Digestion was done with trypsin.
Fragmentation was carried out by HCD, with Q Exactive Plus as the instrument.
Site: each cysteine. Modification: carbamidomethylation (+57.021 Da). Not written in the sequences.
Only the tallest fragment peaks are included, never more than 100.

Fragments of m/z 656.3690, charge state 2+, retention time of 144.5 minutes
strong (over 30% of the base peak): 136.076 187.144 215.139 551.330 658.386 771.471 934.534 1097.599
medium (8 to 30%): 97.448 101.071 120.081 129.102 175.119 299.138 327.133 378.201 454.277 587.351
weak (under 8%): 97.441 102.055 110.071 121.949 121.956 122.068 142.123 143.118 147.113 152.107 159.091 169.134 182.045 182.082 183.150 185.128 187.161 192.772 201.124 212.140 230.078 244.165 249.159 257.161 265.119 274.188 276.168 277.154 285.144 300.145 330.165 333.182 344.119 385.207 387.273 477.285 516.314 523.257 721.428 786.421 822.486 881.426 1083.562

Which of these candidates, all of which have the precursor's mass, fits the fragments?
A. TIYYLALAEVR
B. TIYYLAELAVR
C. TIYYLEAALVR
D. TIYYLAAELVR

D, which is TIYYLAAELVR. Matching the b and y ions to the spectrum gives 9 for A, 9 for B, 9 for C and 11 for D.

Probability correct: 99%
Peak labels:
immonium E: 102.055
immonium Y: 136.076
y1+: 175.119
internal LA: 185.128
a2+: 187.144
b2+: 215.139
internal IY-CO: 249.159
y2-NH3+: 257.161
y2+: 274.188
internal IY: 277.154
internal YY-CO: 299.138
internal YY: 327.133
b3+: 378.201
internal LAAE: 385.207
y3+: 387.273
y4+: 516.314
b4-H2O+: 523.257
y5+: 587.351
y6+: 658.386
y7+: 771.471
y8+: 934.534
y9+: 1097.599